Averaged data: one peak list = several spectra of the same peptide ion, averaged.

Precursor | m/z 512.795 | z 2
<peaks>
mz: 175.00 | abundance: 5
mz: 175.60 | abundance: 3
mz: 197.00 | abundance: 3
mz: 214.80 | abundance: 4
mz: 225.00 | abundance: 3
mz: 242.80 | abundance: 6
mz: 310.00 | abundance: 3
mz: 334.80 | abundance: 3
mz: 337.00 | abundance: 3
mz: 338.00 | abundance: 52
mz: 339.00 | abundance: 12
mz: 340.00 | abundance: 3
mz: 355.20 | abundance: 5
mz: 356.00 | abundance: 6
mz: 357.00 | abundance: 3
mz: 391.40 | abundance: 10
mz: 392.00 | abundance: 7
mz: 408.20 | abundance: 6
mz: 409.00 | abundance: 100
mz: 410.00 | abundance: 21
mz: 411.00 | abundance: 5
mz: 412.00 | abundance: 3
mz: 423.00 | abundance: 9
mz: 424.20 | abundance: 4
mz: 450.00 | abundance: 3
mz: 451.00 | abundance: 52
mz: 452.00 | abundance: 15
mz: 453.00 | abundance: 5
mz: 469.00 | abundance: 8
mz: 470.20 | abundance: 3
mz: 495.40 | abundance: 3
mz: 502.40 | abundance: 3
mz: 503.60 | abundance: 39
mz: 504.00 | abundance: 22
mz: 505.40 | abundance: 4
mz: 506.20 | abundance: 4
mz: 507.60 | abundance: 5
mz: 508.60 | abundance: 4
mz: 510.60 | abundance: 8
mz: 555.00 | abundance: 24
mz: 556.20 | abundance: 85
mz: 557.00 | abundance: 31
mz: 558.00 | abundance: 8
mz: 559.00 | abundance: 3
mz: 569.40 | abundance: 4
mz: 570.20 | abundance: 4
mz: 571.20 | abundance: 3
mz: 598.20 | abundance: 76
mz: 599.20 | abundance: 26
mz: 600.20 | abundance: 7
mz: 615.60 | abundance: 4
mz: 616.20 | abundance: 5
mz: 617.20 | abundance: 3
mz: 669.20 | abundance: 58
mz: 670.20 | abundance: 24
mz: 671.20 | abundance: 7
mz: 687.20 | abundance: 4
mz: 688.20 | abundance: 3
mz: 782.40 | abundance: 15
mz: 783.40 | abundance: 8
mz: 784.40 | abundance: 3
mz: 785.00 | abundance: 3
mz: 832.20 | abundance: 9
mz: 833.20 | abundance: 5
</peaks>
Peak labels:
175.00	y1
338.00	y2
409.00	y3
556.20	y4
669.20	y5
782.40	y6
356.00	b3
616.20	b5
687.20	b6
225.00	b2-H2O
598.20	b5-H2O
832.20	b7-H2O
503.60	parent-H2O^2+
410.00	y3 isotope
599.20	b5-H2O isotope
670.20	y5 isotope
783.40	y6 isotope
833.20	b7-H2O isotope
Proposed peptide: EIILFAYR
ID confidence: 0.99
Other candidates: none found
Molecular formula: C50H77N11O12
Monoisotopic mass: 1023.5753 Da
Bonds covered: 6 of 7
Stretches of unproven order: E1-I2

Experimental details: The sample under study is from Danio rerio. Peptides were fragmented with CID. The fragment scans are low resolution (about ±0.5 m/z).